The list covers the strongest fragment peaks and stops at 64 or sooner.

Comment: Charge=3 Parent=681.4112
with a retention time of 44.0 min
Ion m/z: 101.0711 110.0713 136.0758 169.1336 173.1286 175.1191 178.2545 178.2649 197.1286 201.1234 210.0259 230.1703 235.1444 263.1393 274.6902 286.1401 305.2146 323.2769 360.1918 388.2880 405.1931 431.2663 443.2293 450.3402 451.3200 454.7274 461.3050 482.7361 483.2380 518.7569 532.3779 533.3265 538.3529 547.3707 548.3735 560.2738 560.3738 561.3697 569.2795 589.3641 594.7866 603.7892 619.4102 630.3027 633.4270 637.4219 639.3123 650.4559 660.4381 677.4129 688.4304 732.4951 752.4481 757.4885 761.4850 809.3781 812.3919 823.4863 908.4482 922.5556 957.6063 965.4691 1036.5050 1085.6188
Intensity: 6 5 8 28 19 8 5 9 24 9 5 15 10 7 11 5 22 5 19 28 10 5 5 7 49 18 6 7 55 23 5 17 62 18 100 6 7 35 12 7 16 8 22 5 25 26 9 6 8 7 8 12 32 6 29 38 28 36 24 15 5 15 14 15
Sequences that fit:
* TVK(tmtpro)QPVYVADVSK(tmtpro) (prob. 99%)
PTMs: a TMTpro tag on K3 and a TMTpro tag on K13
Calculated mass: 2041.2069 Da
Intensity explained: 38%
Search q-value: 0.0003
From protein: NADH dehydrogenase [ubiquinone] 1 alpha subcomplex subunit 9, mitochondrial (Ndufa9, Q9DC69)
Residues: 235-247
Protein's organism: Mus musculus
Observed mass: 2041.212 Da
Ion assignments:
m/z 101.07: imm(Q)
m/z 136.08: imm(Y)
m/z 173.13: a2
m/z 201.12: b2
m/z 286.14: int. VAD
m/z 305.21: whole tag
m/z 360.19: int. PVY
m/z 451.32: y1
m/z 538.35: y2
m/z 619.41: y3-H2O
m/z 633.43: b3
m/z 637.42: y3
m/z 660.44: int. VK(tmtpro)Q
m/z 752.45: y4
m/z 757.49: int. VK(tmtpro)QP
m/z 761.49: b4
m/z 823.49: y5
m/z 922.56: y6
m/z 957.61: b6
m/z 1085.62: y7

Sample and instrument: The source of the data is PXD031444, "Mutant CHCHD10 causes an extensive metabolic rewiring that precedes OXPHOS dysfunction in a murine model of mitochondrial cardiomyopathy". The sample under study is from Mus musculus. Recorded for this sample: material: heart. Proteolytic enzyme: trypsin. The mass spectrometer used was Orbitrap Fusion Lumos, with HCD as the fragmentation method.